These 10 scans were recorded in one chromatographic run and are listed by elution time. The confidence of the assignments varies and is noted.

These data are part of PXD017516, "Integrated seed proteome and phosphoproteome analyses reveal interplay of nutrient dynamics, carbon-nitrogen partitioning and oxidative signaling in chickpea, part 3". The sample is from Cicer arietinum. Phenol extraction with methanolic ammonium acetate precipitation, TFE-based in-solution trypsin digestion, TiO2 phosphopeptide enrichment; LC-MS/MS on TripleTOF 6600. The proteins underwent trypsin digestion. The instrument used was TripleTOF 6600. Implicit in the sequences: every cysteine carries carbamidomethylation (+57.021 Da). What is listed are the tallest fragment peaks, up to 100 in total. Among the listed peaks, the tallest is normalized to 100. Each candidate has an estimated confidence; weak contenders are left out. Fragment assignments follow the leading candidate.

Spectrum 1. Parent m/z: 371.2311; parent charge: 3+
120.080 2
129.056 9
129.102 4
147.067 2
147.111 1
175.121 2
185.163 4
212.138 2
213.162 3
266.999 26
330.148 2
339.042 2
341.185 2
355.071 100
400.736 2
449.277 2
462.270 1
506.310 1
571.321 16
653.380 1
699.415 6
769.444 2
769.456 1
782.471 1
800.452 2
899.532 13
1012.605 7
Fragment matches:
175.121: y1
571.321: y5
699.415: y6
800.452: y7
400.736: y7^2
899.532: y8
1012.605: y9
213.162: b2
185.163: a2
341.185: KPD internal
Peptide candidates:
* VLVTKPDALR, probability 90%
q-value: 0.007

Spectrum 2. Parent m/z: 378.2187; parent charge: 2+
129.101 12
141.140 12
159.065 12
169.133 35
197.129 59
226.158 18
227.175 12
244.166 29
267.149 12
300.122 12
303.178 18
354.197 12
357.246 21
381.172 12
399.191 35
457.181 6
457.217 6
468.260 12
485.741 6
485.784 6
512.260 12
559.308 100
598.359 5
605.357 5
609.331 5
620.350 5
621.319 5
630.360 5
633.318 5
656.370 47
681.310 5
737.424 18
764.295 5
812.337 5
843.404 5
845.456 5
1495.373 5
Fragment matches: no ion series assigned
Peptide candidates: unassigned

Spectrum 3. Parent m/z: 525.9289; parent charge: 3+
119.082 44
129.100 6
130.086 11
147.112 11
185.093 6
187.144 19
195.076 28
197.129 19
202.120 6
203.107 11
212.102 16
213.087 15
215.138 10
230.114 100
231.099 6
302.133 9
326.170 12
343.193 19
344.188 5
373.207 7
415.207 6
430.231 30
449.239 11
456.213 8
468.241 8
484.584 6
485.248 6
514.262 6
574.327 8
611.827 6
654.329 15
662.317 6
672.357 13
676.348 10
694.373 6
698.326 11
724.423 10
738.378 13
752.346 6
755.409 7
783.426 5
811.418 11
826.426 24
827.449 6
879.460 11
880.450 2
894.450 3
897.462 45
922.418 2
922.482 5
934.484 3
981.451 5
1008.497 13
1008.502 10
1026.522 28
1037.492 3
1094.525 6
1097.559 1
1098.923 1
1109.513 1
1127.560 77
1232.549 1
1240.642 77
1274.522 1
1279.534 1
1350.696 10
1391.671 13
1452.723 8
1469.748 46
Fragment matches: no ion series assigned
Peptide candidates: not identified

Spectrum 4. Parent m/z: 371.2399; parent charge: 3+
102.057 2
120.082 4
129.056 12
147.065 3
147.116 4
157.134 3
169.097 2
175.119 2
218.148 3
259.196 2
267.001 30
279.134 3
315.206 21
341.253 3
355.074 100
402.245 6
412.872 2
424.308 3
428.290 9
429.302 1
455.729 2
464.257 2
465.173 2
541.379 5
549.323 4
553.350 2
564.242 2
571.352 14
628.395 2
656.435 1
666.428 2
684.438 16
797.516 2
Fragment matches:
147.116: y1
218.148: y2
315.206: y3
428.290: y4
541.379: y5
341.253: b3
571.352: b5
684.438: b6
797.516: b7
553.350: b5-H2O
666.428: b6-H2O
102.057: imm E
Peptide candidates:
* KIVTEILPAK, probability 99%
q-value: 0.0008

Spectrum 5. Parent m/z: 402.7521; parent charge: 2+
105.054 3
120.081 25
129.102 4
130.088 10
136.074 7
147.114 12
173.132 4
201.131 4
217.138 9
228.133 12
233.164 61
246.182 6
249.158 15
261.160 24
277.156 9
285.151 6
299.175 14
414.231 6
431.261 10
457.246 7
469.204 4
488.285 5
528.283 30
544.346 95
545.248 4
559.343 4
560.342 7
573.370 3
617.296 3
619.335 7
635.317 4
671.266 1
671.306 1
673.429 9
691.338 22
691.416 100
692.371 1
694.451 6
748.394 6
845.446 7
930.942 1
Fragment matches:
147.114: y1
246.182: y2
431.261: y4
544.346: y5
691.416: y6
261.160: b2
488.285: b4
129.102: y1-H2O
130.088: y1-NH3
414.231: y4-NH3
233.164: a2
228.133: LN internal
120.081: imm F
Peptide candidates:
* IFLNAVK, probability 95%
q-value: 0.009

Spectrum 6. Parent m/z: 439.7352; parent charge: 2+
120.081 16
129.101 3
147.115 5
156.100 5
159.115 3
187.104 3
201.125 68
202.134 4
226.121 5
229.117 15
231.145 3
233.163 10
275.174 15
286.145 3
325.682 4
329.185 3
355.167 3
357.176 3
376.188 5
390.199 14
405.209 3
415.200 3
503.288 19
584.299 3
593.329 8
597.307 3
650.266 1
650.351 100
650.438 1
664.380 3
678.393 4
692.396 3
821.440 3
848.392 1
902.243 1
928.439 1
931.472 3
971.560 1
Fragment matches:
147.115: y1
275.174: y3
390.199: y4
503.288: y5
650.351: y6
325.682: y6^2
229.117: b2
376.188: b3
201.125: a2
120.081: imm F
Peptide candidates:
* DIFLDGAK, probability 98%
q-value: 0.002

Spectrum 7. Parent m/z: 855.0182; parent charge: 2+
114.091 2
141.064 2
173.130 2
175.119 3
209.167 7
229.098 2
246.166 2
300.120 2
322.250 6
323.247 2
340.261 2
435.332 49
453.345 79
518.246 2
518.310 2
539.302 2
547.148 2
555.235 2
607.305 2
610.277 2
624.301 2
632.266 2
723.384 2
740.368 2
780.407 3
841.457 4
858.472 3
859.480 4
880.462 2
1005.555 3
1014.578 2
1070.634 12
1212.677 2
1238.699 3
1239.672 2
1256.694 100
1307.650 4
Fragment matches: no ion series assigned
Peptide candidates: no confident match

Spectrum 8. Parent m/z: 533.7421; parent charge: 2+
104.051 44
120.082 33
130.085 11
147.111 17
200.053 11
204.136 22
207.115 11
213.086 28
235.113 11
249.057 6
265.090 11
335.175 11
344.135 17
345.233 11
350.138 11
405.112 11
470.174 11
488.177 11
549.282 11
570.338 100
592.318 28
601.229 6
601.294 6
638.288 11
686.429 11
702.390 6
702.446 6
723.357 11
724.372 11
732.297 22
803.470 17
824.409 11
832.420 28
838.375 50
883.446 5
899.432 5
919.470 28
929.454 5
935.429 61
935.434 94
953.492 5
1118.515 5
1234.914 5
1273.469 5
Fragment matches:
147.111: y1
204.136: y2
335.175: y3
592.318: y6
723.357: y7
838.375: y8
935.434: y9
732.297: b7
130.085: y1-NH3
104.051: imm M
Peptide candidates:
* MPDMGSIMGK, probability 95%
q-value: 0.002

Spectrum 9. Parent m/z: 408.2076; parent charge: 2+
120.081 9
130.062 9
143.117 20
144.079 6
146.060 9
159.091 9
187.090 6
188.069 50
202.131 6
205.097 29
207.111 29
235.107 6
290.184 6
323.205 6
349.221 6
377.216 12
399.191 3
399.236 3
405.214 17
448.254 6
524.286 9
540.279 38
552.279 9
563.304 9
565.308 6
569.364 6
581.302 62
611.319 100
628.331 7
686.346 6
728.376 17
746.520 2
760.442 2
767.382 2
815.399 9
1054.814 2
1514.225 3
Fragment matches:
377.216: y3
524.286: y4
611.319: y5
205.097: b2
187.090: b2-H2O
815.399: parent
120.081: imm F
Peptide candidates:
* FGSFTTR, probability 40%
* another sequence or form, probability 60%

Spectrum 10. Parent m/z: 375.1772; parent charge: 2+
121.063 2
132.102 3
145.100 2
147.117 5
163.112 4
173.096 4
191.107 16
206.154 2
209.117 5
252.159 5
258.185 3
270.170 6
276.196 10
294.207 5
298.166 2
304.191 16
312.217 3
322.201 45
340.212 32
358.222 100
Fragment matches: no ion series assigned
Peptide candidates: none found